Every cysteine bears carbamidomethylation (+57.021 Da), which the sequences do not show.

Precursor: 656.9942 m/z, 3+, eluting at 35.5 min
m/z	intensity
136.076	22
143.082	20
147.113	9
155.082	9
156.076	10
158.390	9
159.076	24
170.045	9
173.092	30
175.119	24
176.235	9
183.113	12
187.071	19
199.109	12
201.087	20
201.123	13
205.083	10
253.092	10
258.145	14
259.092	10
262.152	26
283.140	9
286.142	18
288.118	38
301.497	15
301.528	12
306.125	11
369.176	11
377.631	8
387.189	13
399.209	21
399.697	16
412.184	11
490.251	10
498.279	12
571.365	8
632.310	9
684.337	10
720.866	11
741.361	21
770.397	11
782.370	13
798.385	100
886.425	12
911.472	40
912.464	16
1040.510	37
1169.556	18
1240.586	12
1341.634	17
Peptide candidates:
  AATGEVVTAEELGGGEVHSR - confident
Backbone bonds with an ion: 15 of 19
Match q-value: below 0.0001
Measured neutral mass: 1967.961 Da
Residues the ladder does not order: T3-E5, G15-E16
Peak annotations:
* 143.08 = b2
* 155.08 = internal AT-H2O
* 159.08 = internal TG
* 173.09 = internal AT
* 175.12 = y1
* 183.11 = internal VT-H2O
* 187.07 = internal GE
* 201.09 = internal AE
* 201.12 = internal VT
* 259.09 = internal EE
* 262.15 = y2
* 283.14 = b4-H2O
* 286.14 = internal GEV
* 288.12 = internal TGE
* 387.19 = internal TGEV
* 399.21 = y3
* 399.70 = y8^2+
* 412.18 = b5-H2O
* 498.28 = y4
* 684.34 = y6
* 720.87 = y14^2+
* 741.36 = y7
* 770.40 = y15^2+
* 798.39 = y8
* 911.47 = y9
* 1040.51 = y10
* 1169.56 = y11
* 1240.59 = y12
* 1341.63 = y13

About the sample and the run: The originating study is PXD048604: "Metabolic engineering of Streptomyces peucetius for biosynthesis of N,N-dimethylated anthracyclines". Origin (species): Streptomyces peucetius subsp. caesius. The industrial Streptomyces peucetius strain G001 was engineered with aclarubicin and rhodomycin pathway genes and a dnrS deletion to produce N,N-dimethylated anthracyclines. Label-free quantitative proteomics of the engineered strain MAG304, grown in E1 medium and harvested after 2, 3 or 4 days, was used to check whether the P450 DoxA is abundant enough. The proteins underwent trypsin digestion. These are HCD spectra acquired on Q Exactive HF.